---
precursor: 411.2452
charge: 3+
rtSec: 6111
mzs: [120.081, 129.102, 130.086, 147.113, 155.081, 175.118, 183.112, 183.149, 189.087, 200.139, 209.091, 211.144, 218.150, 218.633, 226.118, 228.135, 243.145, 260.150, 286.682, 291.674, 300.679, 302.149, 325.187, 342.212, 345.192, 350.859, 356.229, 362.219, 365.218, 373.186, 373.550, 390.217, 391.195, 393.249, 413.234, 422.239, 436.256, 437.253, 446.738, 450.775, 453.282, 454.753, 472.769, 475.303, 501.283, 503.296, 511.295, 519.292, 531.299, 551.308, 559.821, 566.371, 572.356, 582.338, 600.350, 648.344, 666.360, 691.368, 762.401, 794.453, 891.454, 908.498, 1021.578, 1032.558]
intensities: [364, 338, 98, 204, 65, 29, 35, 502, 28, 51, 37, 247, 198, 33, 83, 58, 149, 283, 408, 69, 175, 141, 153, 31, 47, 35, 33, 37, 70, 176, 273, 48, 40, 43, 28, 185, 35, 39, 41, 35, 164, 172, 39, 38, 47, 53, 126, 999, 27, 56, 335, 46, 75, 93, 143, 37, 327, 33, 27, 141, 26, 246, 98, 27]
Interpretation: IPLNKFPGFAK
Conf.: very strong
Next best: -
Modifications: none | Elemental formula: C61H94N14O13 | Calculated mass: 1230.7125 Da | Share of listed intensity explained: 78% | Bond coverage: 10 of 10 | Protein: Sorting nexin-9 (SNX9, Q9Y5X1) | Residues: 203-213 | Residues whose order the peaks leave open: none
Annotated peaks: {"imm F": 120.081, "y1-H2O": 129.102, "y1-NH3": 130.086, "y1": 147.113, "PG internal": 155.081, "y3^2+": 183.112, "a2": 183.149, "y2-H2O": 200.139, "b2": 211.144, "y2": 218.150, "LN internal": 228.135, "NK internal": 243.145, "y5^2+": 260.150, "FPG internal": 302.149, "PLN internal": 325.187, "LNK internal": 356.229, "y3": 365.218, "PGFA internal": 373.186, "y10^3+": 373.550, "y4": 422.239, "PLNK internal": 453.282, "y8^2+": 454.753, "LNKF internal": 503.296, "y9^2+": 511.295, "y5": 519.292, "y10-NH3^2+": 551.308, "y10^2+": 559.821, "b5": 566.371, "PLNKF internal": 600.350, "y6": 666.360, "y7": 794.453, "y8": 908.498, "y9": 1021.578}

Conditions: Species of origin: Homo sapiens. The sample was digested using trypsin. Fragmentation used: HCD.